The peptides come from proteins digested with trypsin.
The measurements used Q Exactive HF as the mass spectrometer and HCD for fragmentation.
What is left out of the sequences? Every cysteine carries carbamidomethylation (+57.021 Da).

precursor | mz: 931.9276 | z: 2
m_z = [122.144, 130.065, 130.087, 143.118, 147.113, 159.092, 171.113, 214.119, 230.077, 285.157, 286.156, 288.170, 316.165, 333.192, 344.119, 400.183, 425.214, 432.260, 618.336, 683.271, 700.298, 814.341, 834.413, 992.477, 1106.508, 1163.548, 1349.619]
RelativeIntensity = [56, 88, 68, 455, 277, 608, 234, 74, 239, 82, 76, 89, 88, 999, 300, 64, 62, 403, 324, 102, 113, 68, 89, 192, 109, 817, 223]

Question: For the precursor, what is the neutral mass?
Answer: 1861.841 Da, found by subtracting 1.00728 from the m/z and multiplying the difference by 2.

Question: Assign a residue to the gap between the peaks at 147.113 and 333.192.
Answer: Difference 186.079, in line with tryptophan (W) (residue mass 186.079).

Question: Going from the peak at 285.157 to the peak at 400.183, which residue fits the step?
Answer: Difference 115.026, in line with aspartate (D) (residue mass 115.027).

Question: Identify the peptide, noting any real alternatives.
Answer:
#1 AVNDNWGNGTSEWVWK 0.99

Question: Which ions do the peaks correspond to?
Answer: 147.113 -> y1, 333.192 -> y2, 432.260 -> y3, 618.336 -> y4, 834.413 -> y6, 992.477 -> y8, 1163.548 -> y10, 1349.619 -> y11, 171.113 -> b2, 285.157 -> b3, 400.183 -> b4, 700.298 -> b6, 130.087 -> y1-NH3, 316.165 -> y2-NH3, 683.271 -> b6-NH3, 143.118 -> a2, 214.119 -> int(VN), 230.077 -> int(ND), 286.156 -> int(WV), 344.119 -> int(NDN), 159.092 -> imm W